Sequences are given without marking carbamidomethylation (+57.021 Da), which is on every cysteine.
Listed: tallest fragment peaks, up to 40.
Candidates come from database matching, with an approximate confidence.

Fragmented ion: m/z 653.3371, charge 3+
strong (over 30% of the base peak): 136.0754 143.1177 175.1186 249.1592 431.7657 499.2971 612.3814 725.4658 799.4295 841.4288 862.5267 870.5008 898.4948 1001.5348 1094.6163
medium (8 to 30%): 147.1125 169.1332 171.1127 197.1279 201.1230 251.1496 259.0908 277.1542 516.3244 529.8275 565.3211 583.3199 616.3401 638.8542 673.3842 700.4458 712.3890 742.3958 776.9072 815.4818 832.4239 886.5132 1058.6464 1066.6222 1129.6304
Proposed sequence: YIEEFFKDADALNVKR (near certain)
Mods: none
Molecular formula: C90H136N22O27
Theoretical neutral mass: 1956.9945 Da
Matched intensity: 51%
Cleavages seen: 10 of 15
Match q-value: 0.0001
Measured neutral mass: 1956.989 Da
Peak assignments: {"imm Y": 136.08, "y(1)+": 175.12, "a(2)+": 249.16, "internal EE": 259.09, "b(2)+": 277.15, "y(4)-NH3+": 499.30, "y(4)+": 516.32, "y(10)++": 565.32, "y(5)-NH3+": 612.38, "y(11)++": 638.85, "y(6)+": 700.45, "y(12)++": 712.39, "y(13)++": 776.91, "y(14)-H2O++": 832.42, "y(14)++": 841.43, "y(8)+": 886.51, "y(9)+": 1001.53, "y(10)+": 1129.63}
Probably co-isolated: RLEELTGVPVHLIAVGPR [z=3] - y(7)+ 725.47, b(7)+ 799.43, y(8)+ 862.53, b(8)+ 898.49, y(10)+ 1058.65, b(10)+ 1094.62

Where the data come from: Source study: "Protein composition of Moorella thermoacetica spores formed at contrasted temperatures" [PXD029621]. The sample originates from Moorella thermoacetica ATCC 39073. Sample details: strain: ATCC 39073; material: spores; treatment: sporulation at 55 °C; medium: meat liver agar; extract: total spore protein extract. Proteins were cut into peptides with trypsin. MS2 spectra: HCD, acquired on Exactive Plus.